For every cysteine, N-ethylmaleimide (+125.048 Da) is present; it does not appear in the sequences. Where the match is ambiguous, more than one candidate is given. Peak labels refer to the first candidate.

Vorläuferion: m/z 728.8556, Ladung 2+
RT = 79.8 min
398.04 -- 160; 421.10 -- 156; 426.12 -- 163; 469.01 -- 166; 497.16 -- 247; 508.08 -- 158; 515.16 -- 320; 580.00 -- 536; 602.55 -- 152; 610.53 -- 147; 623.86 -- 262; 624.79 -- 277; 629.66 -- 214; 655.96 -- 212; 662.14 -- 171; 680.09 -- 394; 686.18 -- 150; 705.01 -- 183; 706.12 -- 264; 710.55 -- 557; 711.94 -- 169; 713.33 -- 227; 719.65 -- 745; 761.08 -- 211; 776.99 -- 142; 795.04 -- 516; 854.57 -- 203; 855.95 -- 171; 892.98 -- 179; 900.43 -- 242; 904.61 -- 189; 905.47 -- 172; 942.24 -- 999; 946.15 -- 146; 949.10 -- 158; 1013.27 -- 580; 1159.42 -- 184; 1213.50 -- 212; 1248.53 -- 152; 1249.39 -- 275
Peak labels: 421.10 (y_3) | 508.08 (y_4) | 680.09 (y_6) | 795.04 (y_7) | 398.04 (y_7 2+) | 942.24 (y_8) | 1013.27 (y_9) | 1213.50 (y_11) | 515.16 (b_6) | 662.14 (b_7) | 949.10 (b_10) | 426.12 (b_5-H2O) | 497.16 (b_6-H2O) | 719.65 (precursor-H2O 2+)
Peptide matches:
* SGVSLAFDGDSFVR, very strong, 99%
Mods: none
Chemical formula: C64H97N17O22
Explained intensity: 46%
Backbone bonds with an ion: 7 of 13
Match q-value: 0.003
Source protein: Mucin-2 (Fcgbp, E9Q9C6)
Position in protein: 1763-1776
Organism: Mus musculus
Observed mass: 1455.697 Da
Specificity: one end was not made by the enzyme

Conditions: Digest: trypsin. Recorded with CID fragmentation (instrument: Orbitrap Fusion Lumos). Fragment tolerance: 0.5 m/z.